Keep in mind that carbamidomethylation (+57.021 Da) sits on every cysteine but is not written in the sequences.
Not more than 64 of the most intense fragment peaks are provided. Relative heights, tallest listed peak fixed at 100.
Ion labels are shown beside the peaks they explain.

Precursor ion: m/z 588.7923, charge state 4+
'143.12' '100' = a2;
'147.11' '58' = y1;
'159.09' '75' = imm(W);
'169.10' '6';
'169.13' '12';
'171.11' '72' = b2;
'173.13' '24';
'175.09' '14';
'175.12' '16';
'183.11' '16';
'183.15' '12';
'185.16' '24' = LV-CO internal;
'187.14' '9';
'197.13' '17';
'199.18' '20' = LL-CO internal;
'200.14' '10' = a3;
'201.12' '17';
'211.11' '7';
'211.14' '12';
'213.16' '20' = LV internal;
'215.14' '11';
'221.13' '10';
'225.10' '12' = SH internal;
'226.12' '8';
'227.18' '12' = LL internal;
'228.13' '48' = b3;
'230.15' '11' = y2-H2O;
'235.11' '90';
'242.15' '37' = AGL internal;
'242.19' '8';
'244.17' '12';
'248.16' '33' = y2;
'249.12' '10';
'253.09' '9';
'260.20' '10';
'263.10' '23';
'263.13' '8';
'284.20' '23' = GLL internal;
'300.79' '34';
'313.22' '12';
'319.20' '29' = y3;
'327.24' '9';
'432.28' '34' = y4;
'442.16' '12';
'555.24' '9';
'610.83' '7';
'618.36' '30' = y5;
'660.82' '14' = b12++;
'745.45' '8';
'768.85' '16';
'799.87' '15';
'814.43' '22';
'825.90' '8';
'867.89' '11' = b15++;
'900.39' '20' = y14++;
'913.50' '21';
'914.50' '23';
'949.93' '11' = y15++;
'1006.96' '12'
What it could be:
- VAGLLVLNYSHDYNHWLATK with a calcium ion in place of two protons (+37.947 Da); the site is not settled 0.90

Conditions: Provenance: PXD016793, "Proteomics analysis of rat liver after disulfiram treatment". The sample was sourced from Rattus norvegicus. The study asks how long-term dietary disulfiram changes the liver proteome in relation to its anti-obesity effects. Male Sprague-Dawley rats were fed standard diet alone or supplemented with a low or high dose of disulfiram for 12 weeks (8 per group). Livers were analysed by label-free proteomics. Recorded for this sample: strain: Sprague-Dawley; material: liver; treatment: none (standard diet alone); dose: 0 mg/kg body weight; medium: standard diet; time: 12 weeks. Digestion protease: trypsin. Acquisition: HCD on Q Exactive.